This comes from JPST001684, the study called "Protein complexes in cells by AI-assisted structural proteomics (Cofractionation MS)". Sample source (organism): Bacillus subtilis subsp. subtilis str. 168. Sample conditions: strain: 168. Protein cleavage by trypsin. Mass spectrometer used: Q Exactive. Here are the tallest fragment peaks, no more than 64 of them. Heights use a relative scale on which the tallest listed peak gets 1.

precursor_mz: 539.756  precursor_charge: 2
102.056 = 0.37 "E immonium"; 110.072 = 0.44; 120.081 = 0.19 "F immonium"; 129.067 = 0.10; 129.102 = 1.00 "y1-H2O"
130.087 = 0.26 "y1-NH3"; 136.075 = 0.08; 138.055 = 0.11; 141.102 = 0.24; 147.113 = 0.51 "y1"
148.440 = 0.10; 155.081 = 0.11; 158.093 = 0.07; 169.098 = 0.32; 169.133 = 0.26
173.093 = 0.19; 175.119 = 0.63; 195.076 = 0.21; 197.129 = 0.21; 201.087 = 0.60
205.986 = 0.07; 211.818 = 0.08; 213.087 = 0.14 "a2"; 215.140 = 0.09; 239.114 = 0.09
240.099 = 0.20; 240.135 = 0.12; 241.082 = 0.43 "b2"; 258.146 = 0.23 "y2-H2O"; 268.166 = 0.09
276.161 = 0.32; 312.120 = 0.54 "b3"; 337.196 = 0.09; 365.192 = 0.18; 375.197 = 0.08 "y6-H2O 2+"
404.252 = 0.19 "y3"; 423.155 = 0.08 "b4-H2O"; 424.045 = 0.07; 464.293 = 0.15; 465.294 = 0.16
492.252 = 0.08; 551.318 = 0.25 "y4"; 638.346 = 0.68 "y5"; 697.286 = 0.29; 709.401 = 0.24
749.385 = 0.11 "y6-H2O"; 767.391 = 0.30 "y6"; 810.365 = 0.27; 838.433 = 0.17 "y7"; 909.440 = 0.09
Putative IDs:
1) [Gln->pyro-Glu]-QEAESFKEK - confident, 99%
PTMs: cyclisation to pyroglutamate on the N-terminus | Protein match: Phosphoenolpyruvate-protein phosphotransferase (ptsI, P08838) | Location: 543-551 | Species: Bacillus subtilis | Residues the ladder does not order: Q1-E2, K7-E8